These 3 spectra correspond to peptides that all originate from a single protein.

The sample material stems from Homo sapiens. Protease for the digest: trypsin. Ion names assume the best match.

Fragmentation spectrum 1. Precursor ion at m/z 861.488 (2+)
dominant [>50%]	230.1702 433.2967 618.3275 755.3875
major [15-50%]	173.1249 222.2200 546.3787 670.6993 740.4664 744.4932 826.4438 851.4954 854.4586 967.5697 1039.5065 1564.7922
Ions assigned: cleaved tag 230.1702, y2 433.2967, y3 546.3787, b4 618.3275, y5 740.4664, b5 755.3875, y6-NH3 851.4954, b6 854.4586, y7 967.5697
Match: (tmt)-SATEHVQGHLGK(tmt)
How sure: confident

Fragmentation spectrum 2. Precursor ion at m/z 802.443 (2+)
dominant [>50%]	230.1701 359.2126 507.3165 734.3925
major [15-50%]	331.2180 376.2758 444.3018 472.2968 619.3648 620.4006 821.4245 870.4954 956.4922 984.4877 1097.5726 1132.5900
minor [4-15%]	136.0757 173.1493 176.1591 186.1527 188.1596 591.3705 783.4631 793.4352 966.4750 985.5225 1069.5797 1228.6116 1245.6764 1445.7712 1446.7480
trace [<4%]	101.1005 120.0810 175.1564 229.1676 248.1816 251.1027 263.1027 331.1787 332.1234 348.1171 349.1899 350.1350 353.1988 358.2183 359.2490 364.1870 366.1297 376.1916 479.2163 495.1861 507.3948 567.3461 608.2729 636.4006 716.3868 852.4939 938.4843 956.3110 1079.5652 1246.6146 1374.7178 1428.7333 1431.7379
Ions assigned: Imm-F 120.0810, Imm-Y 136.0757, cleaved tag 230.1701, internal SY 251.1027, internal FD 263.1027, a1 331.2180, internal FDS-H2O 332.1234, internal DSY-H2O 348.1171, internal FDS 350.1350, b1 359.2126, y1-NH3 359.2490, internal SYI 364.1870, internal DSY 366.1297, y1 376.2758, a2 444.3018, b2 472.2968, internal DSYI 479.2163, y2 507.3165, a3 591.3705, b3 619.3648, y3 620.4006, b4-H2O 716.3868, b4 734.3925, y4 783.4631, prec-H2O^2+ 793.4352, b5 821.4245, y5 870.4954, a6 956.4922, b6-H2O 966.4750, b6 984.4877, y6 985.5225, a7 1069.5797, b7-H2O 1079.5652, b7 1097.5726, y7 1132.5900, b8 1228.6116, y8 1245.6764
Match: (tmt)-EIFDSYIMK(tmt)
How sure: confident

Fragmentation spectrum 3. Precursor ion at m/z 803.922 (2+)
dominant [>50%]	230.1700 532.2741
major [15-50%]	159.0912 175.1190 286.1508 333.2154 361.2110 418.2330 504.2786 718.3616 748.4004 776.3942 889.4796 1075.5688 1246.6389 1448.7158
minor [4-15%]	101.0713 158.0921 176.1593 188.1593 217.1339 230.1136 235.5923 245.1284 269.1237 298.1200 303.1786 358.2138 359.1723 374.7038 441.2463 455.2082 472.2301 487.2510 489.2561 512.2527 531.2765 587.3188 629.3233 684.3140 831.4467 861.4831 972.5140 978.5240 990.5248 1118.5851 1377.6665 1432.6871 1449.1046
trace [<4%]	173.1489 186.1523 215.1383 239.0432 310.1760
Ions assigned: Imm-Q 101.0713, y1-NH3 158.0921, Imm-W 159.0912, y1 175.1190, internal LT 215.1383, internal PF-CO 217.1339, internal TQ 230.1136, cleaved tag 230.1700, internal PF 245.1284, internal GNP 269.1237, y2-NH3 286.1508, y2 303.1786, a1 333.2154, internal PFL 358.2138, internal NPF 359.1723, b1 361.2110, b2 418.2330, y3-NH3 472.2301, y3 489.2561, a3 504.2786, b3 532.2741, internal PFLTQ 587.3188, b4 629.3233, y5 718.3616, a5 748.4004, b5 776.3942, y6 831.4467, a6 861.4831, b6 889.4796, b7-H2O 972.5140, y7 978.5240, b7 990.5248, y8 1075.5688, b8 1118.5851, y10 1246.6389
Match: (tmt)-MGNPFLTQWQR
How sure: confident

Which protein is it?
Beta-adrenergic receptor kinase 1 (GRK2, P25098).

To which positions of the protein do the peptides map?
EIFDSYIMK (107-115), SATEHVQGHLGK (127-138), MGNPFLTQWQR (568-578).

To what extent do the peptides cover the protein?
The peptides cover 32 of the 689 residues, i.e. 5%.